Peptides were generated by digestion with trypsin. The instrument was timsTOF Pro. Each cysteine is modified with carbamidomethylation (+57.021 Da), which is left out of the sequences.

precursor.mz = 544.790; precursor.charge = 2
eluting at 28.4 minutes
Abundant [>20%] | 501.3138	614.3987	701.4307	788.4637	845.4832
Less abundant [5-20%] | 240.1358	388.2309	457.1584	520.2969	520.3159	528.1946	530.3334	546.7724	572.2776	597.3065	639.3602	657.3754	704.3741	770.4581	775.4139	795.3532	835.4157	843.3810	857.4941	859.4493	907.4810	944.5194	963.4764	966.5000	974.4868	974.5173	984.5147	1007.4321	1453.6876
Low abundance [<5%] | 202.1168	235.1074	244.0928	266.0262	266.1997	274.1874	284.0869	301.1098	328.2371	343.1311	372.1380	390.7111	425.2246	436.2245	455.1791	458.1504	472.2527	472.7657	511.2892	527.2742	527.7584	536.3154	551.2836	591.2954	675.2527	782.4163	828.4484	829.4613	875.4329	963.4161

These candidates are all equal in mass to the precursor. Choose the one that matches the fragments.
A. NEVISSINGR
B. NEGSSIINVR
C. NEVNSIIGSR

Candidate B: NEGSSIINVR.

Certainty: 0.99
Fragment annotation:
y2+ 274.1874
y3+ 388.2309
y4+ 501.3138
y5+ 614.3987
y6+ 701.4307
y7+ 788.4637
y8+ 845.4832
b2+ 244.0928
y7-H2O+ 770.4581
b3-NH3+ 284.0869
b5-NH3+ 458.1504